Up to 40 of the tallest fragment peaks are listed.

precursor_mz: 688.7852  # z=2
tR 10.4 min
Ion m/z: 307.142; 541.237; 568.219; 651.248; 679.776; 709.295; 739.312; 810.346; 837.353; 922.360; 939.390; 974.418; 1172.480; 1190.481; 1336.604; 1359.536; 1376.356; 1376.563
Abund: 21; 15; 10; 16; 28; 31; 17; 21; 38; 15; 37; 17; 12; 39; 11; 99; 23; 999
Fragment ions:
* 307.142 = y2
* 651.248 = b5-NH3
* 679.776 = prec-H2O++
* 709.295 = y6
* 739.312 = b6
* 810.346 = b7
* 837.353 = y7
* 922.360 = b8-NH3
* 939.390 = b8
* 974.418 = y8
* 1172.480 = y10-H2O
* 1190.481 = y10
* 1376.563 = prec
Matches:
  WSEHQAAEMC(cam)K, 99%
Modifications: carbamidomethylation on C10
Elemental formula: C57H85N17O19S2
Matched intensity: 89%
Backbone bonds with an ion: 8 of 10
Protein match: Ferrochelatase (PDIGIT_LOCUS7558, A0A9W4UGC4)
Location: 120-130
Species: Periconia digitata

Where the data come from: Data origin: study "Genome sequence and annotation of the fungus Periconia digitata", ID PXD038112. Taxonomy: Periconia digitata. Sample details: strain: Y3 (CNCM I-4278); material: mycelium. Digestion protease: trypsin. Measurements were performed with timsTOF Pro as the instrument.